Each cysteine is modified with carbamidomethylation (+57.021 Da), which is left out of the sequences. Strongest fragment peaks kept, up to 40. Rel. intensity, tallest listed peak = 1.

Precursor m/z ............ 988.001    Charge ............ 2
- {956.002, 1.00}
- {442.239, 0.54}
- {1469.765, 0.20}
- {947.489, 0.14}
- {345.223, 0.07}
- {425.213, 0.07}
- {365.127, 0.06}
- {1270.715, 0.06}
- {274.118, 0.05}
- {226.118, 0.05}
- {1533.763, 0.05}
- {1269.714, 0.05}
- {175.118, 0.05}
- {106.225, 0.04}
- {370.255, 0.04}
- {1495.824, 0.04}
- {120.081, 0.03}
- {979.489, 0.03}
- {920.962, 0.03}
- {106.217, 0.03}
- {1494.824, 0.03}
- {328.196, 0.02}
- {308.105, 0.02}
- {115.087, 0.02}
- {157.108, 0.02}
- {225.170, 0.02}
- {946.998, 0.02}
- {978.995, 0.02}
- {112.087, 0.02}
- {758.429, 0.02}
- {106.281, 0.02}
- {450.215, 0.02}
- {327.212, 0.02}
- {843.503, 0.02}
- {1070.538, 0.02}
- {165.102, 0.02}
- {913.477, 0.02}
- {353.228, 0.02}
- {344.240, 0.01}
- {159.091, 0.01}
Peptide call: RLGN[Deamidated]GVQCLAM[Oxidation]GWGLLGR
Chance of being right: 0.90
Runners-up: none
Theoretical neutral mass: 1973.9928 Da
Cleavages seen: 6 of 17
Protein match: Neutrophil elastase (ELANE, P08246)
Protein's organism: Homo sapiens
Stretches of unproven order: R1-G3, G5-A10, G12-L15, L16-G17
Peak annotations:
956.002: p-CH4SO++
442.239: b4
1469.765: y14-CH4SO
345.223: y3
425.213: b4-NH3
1533.763: y14
175.118: y1
979.489: p-NH3++
328.196: y3-NH3
157.108: y1-H2O
978.995: p-H2O++
112.087: Imm-R-NH3
758.429: y7
327.212: b3
1070.538: b10
159.091: Imm-W

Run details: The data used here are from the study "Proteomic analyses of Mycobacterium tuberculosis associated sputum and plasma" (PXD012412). Organisms in this study: Mycobacterium tuberculosis and Homo sapiens. The sample: extract: FASP tryptic digest. Digestion of the proteins employed trypsin. The measurements used Q Exactive as the mass spectrometer and HCD for fragmentation.